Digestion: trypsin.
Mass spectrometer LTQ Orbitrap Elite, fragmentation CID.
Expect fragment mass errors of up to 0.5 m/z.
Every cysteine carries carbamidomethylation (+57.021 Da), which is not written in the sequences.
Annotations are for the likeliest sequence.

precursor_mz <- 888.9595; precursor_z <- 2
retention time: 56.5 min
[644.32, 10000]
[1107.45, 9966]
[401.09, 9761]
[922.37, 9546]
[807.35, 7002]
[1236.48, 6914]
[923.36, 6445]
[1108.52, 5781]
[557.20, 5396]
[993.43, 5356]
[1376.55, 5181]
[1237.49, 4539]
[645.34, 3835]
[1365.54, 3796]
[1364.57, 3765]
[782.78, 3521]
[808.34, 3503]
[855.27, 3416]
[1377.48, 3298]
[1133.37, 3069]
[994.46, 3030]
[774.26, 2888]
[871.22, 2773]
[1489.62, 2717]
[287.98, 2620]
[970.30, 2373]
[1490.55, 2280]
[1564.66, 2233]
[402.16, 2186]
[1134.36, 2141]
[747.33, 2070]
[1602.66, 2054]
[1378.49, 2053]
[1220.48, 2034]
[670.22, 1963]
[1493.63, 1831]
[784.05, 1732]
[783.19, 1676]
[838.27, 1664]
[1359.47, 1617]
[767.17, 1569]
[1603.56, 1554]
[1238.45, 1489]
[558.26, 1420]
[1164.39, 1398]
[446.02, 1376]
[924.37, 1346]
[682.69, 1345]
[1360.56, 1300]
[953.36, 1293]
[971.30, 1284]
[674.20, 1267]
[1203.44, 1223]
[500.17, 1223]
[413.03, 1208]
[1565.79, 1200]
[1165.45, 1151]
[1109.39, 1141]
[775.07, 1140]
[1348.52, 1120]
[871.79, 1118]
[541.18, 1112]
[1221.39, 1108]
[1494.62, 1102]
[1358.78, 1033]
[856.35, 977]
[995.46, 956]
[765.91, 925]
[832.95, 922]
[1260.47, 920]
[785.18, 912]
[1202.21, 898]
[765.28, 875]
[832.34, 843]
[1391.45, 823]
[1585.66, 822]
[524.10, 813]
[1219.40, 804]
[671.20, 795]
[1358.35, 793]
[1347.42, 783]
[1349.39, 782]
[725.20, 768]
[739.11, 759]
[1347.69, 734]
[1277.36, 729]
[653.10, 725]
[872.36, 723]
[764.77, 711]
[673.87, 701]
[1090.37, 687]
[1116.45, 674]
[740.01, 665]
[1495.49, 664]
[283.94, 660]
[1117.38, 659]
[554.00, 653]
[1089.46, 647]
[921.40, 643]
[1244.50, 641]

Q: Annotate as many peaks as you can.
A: 644.32 [y6] | 1107.45 [y10] | 401.09 [y3] | 922.37 [y8] | 807.35 [y7] | 1236.48 [y11] | 923.36 [y8 M+1] | 1108.52 [y10 M+1] | 557.20 [y5] | 993.43 [y9] | 1376.55 [b13] | 1237.49 [y11 M+1] | 645.34 [y6 M+1] | 1365.54 [y12 M+1] | 1364.57 [y12] | 782.78 [y14²⁺] | 808.34 [y7 M+1] | 855.27 [b8] | 1377.48 [b13 M+1] | 1133.37 [b10] | 994.46 [y9 M+1] | 1489.62 [b14] | 287.98 [y2] | 970.30 [b9] | 1490.55 [b14 M+1] | 1564.66 [y14] | 402.16 [y3 M+1] | 1134.36 [b10 M+1] | 747.33 [y13²⁺] | 1602.66 [b15] | 1220.48 [b11] | 670.22 [b6] | 1493.63 [y13] | 838.27 [b8-NH3] | 1359.47 [b13-NH3] | 767.17 [b7-NH3] | 1603.56 [b15 M+1] | 558.26 [y5 M+1] | 682.69 [y12²⁺] | 1360.56 [b13-NH3 M+1] | 953.36 [b9-NH3] | 971.30 [b9 M+1] | 1203.44 [b11-NH3] | 500.17 [y4] | 413.03 [b4] | 1565.79 [y14 M+1] | 1348.52 [a13] | 541.18 [b5] | 1221.39 [b11 M+1] | 1494.62 [y13 M+1] | 856.35 [b8 M+1] | 1260.47 [b12-NH3] | 832.34 [y15²⁺] | 1585.66 [b15-NH3] | 524.10 [b5-NH3] | 671.20 [b6 M+1] | 1277.36 [b12] | 653.10 [b6-NH3] | 673.87 [y12-H2O²⁺] | 1090.37 [y10-NH3] | 1116.45 [b10-NH3] | 283.94 [b3] | 1089.46 [y10-H2O]

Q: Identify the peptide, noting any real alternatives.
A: IVAEQENADYSGVIIR [confident, 99%]